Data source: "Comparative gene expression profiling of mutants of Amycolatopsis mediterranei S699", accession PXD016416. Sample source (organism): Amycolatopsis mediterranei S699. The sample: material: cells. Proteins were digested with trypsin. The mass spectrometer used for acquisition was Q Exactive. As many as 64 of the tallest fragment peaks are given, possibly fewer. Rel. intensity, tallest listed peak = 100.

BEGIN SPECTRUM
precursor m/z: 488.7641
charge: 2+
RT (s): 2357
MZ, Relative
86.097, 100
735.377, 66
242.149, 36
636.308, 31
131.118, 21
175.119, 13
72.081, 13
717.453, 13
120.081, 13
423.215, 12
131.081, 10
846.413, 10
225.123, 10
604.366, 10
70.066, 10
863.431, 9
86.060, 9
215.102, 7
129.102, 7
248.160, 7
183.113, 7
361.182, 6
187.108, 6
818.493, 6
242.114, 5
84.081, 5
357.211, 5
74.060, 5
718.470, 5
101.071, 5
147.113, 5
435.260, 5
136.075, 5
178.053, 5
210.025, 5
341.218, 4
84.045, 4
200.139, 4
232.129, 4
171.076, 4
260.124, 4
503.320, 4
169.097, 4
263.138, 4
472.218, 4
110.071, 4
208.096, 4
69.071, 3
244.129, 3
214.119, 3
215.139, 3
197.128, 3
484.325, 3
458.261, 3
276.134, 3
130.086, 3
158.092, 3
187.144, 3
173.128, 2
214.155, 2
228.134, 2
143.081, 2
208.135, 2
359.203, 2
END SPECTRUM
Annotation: 175.119 [y1], 636.308 [y6], 735.377 [y7], 863.431 [y9], 242.149 [b3], 341.218 [b4], 158.092 [y1-NH3], 472.218 [y5-NH3], 846.413 [y9-NH3], 423.215 [y9-H2O^2+], 214.155 [a3], 228.134 [internal-GAV], 72.081 [imm(V)], 84.045 [imm(E-H2O)], 86.097 [imm(L/I)], 120.081 [imm(F)]
Plausible peptides:
- LGAVFAEGGR: 0.90
Monoisotopic mass: 975.5138 Da; Share of listed intensity explained: 56%; Backbone bonds with an ion: 4 of 9; Residues whose order the peaks leave open: G2-A3, F5-G9